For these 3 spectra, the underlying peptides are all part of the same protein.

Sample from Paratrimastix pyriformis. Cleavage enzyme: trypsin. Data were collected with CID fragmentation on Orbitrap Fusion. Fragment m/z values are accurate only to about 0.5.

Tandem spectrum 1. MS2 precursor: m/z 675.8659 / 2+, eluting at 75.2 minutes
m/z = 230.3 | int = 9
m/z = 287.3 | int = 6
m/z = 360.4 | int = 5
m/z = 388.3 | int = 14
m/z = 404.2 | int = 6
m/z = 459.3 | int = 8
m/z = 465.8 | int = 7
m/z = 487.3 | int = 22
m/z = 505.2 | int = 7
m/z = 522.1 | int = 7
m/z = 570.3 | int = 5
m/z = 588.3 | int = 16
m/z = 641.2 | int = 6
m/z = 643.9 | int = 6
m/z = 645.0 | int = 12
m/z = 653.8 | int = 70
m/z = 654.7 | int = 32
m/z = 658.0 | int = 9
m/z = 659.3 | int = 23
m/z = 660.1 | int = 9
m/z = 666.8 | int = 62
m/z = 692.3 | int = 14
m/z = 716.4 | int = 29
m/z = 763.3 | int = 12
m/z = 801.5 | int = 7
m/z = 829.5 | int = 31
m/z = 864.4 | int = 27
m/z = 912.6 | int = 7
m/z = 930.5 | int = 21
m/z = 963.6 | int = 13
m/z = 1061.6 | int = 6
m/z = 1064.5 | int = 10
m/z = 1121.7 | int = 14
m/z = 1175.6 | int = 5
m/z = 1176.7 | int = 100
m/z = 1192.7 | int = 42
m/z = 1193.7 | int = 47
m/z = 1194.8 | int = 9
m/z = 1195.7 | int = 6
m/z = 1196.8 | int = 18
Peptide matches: {"[TMT6plex]-GTVTAGLTMDR": "near certain"}
Annotation: {"287.3": "b1", "388.3": "b2", "404.2": "y3-NH3", "459.3": "a3", "487.3": "b3", "505.2": "y4-NH3", "522.1": "y4", "570.3": "b4-H2O", "588.3": "b4", "641.2": "b5-H2O", "659.3": "b5", "666.8": "p-H2O^2", "692.3": "y6", "716.4": "b6", "763.3": "y7", "801.5": "a7", "829.5": "b7", "864.4": "y8", "912.6": "b8-H2O", "930.5": "b8", "963.6": "y9", "1061.6": "b9", "1064.5": "y10", "1176.7": "b10"}

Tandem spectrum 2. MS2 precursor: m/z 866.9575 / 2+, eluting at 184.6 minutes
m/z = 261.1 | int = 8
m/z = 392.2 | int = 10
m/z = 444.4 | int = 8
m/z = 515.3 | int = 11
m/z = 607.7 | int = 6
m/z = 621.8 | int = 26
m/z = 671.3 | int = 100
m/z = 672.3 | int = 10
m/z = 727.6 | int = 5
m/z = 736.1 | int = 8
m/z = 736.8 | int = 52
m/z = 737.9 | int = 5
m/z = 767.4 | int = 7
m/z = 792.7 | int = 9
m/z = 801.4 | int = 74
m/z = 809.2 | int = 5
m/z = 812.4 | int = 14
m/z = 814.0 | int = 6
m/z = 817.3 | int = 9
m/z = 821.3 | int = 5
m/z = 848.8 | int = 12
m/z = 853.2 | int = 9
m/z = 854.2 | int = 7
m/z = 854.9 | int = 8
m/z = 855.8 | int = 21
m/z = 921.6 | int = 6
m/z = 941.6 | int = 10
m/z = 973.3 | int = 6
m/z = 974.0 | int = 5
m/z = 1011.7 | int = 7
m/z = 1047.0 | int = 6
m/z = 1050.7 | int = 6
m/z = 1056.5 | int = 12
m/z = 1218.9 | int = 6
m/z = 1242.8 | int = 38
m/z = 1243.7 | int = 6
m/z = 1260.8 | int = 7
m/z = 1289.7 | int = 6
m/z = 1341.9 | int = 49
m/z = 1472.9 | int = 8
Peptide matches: {"[TMT6plex]-LTAPTVEDWVMEL": "near certain"}
Annotation: {"261.1": "y2", "392.2": "y3", "444.4": "b2", "515.3": "b3", "792.7": "y6", "812.4": "b6", "921.6": "y7", "941.6": "b7", "1056.5": "b8", "1242.8": "b9", "1243.7": "b9 13C", "1289.7": "y11", "1341.9": "b10", "1472.9": "b11"}

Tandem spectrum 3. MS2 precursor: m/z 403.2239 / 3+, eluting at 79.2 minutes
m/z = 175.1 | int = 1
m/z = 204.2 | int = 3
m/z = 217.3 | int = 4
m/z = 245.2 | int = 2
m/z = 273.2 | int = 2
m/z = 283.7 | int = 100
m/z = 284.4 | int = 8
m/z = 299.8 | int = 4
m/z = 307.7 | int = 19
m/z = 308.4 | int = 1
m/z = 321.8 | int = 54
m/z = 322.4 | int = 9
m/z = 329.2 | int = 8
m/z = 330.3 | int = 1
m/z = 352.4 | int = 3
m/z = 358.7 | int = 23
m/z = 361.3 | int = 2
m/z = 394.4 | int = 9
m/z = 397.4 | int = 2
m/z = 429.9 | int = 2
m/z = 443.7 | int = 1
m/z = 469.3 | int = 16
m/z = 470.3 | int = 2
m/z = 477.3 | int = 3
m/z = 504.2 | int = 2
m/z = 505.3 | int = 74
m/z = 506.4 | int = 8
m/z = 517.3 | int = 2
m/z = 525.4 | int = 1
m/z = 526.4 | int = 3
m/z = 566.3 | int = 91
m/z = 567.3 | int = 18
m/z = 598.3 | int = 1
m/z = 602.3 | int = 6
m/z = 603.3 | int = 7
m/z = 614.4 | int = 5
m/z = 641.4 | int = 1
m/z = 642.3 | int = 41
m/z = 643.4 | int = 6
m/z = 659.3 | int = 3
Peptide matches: {"[TMT6plex]-GAFHPFFR": "near certain"}
Annotation: {"283.7": "y4^2", "284.4": "y6^3", "321.8": "b4^2", "352.4": "y5^2", "469.3": "y3", "470.3": "y3 13C", "477.3": "a3", "505.3": "b3", "506.4": "b3 13C", "517.3": "b7^2", "566.3": "y4", "567.3": "y4 13C", "642.3": "b4", "643.4": "b4 13C"}

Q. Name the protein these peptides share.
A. Neutral alpha-glucosidase AB (PAPYR_5226, A0ABQ8UL30).

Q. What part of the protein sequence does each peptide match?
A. GAFHPFFR (651-658), GTVTAGLTMDR (771-781), LTAPTVEDWVMEL (954-966).

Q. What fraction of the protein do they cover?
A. That is 32 of 968 residues, so 3%.